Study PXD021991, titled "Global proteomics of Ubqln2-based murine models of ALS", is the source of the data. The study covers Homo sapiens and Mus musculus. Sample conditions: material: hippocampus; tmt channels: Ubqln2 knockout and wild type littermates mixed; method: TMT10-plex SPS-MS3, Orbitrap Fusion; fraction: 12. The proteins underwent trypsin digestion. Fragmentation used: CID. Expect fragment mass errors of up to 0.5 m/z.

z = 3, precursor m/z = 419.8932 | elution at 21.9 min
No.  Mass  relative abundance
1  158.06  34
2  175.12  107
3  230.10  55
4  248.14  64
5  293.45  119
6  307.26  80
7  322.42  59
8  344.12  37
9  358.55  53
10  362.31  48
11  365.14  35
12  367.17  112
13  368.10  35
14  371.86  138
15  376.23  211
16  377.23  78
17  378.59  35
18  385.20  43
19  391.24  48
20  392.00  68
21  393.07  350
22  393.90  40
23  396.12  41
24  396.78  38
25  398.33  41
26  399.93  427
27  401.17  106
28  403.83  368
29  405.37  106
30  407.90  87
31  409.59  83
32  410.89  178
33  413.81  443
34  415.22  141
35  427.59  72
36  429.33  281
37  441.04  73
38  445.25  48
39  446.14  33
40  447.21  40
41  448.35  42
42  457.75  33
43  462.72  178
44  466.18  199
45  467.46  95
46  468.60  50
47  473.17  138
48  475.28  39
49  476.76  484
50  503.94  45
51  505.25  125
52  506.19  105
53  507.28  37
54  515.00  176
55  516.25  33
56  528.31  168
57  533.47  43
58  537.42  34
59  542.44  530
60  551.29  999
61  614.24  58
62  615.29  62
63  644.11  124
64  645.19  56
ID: [+42.0106]-MARGWVRPSR
Match confidence: 90%
PTMs: acetylation on the N-terminus
Molecular formula: C54H88N20O13S
Monoisotopic mass: 1256.6560 Da
Error: +1.4 ppm
Cleavages seen: 4 of 9
Protein: Tyrosine-protein kinase transmembrane receptor ROR2 (Ror2, Q9Z138)
Position in protein: 1-10
Taxon: Mus musculus
Order not shown by the fragments: M1-R3, G4-W5, R7-S9
Ion assignments: 175.12 (y1), 515.00 (y4), 614.24 (y5), 429.33 (y7^2), 644.11 (b5), 542.44 (b9^2), 413.81 (precursor-H2O^3), 645.19 (b5 isotope)